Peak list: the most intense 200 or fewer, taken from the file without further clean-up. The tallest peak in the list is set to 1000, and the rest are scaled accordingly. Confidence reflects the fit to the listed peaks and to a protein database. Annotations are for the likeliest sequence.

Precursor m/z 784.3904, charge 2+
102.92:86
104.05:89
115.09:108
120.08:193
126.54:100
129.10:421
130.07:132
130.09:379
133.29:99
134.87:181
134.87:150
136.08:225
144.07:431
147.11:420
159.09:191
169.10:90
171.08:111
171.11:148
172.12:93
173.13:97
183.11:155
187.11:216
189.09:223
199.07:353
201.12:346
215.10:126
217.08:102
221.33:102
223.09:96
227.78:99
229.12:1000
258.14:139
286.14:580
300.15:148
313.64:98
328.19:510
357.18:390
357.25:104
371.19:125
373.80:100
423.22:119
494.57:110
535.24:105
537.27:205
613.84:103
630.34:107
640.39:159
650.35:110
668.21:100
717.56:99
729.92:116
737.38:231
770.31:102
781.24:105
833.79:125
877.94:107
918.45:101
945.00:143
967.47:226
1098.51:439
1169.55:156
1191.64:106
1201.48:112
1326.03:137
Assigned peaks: b2 (229.12), DVA internal (286.14), b3 (328.19), y9 (1098.51), y1-18 (129.10), y1 (147.11), DVAA internal (357.18), y1-17 (130.09), a2 (201.12), y6 (737.38), y8 (967.47), y4 (537.27), immonium F (120.08), y10 (1169.55), y2-18 (258.14), y3 (423.22), y5 (650.35), immonium M (104.05)
What it could be:
- LDVAAMTESLNFEK (99%)
Modifications: none
Calculated monoisotopic mass: 1566.7600 Da
Cleavages seen: 10 of 13

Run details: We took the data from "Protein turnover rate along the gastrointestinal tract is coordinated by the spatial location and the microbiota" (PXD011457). Taxon: Mus musculus. Sample details: treatment: germ-free. For digestion, trypsin was used. Fragmentation mode: HCD.